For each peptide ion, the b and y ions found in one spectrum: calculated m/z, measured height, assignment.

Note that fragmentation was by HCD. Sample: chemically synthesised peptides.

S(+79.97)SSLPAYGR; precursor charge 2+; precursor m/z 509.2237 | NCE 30
```text
175.119 = 0.02 [y1]
232.140 = 0.02 [y2]
255.038 = 0.02 [b2]
282.150 = 0.19 [y5^2+]
338.692 = 0.01 [y6^2+]
342.070 = 0.01 [b3]
395.204 = 0.03 [y3]
466.241 = 0.05 [y4]
563.294 = 1.00 [y5]
676.378 = 0.05 [y6]
763.410 = 0.04 [y7]
```

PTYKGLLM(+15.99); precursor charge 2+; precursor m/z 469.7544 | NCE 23
```text
166.053 = 0.75 [y1]
199.108 = 0.39 [b2]
279.137 = 0.23 [y2]
362.171 = 0.03 [b3]
387.231 = 0.13 [b7^2+]
421.228 = 0.01 [y7^2+]
449.243 = 0.08 [y4]
490.266 = 0.10 [b4]
547.287 = 0.03 [b5]
577.338 = 0.11 [y5]
660.372 = 0.22 [b6]
740.401 = 1.00 [y6]
773.456 = 0.71 [b7]
841.449 = 0.84 [y7]
```

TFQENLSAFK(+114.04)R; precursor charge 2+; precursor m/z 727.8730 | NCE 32
```text
175.119 = 0.20 [y1]
249.123 = 0.13 [b2]
377.182 = 0.12 [b3]
417.257 = 0.15 [y2]
506.225 = 0.06 [b4]
564.325 = 0.26 [y3]
635.362 = 0.30 [y4]
722.394 = 1.00 [y5]
835.478 = 0.35 [y6]
949.521 = 0.56 [y7]
1078.564 = 0.52 [y8]
1206.623 = 0.28 [y9]
```

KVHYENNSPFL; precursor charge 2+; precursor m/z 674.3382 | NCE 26
```text
132.102 = 0.04 [y1]
228.171 = 0.04 [b2]
279.170 = 0.15 [y2]
365.230 = 0.18 [b3]
376.223 = 1.00 [y3]
443.214 = 0.03 [b7^2+]
463.255 = 0.11 [y4]
486.730 = 0.32 [b8^2+]
528.293 = 0.10 [b4]
535.257 = 0.54 [b9^2+]
608.791 = 0.52 [b10^2+]
657.336 = 0.10 [b5]
691.341 = 0.02 [y6]
771.378 = 0.04 [b6]
820.384 = 0.03 [y7]
885.421 = 0.13 [b7]
972.453 = 0.84 [b8]
983.447 = 0.04 [y8]
1120.506 = 0.09 [y9]
1216.575 = 0.06 [b10]
```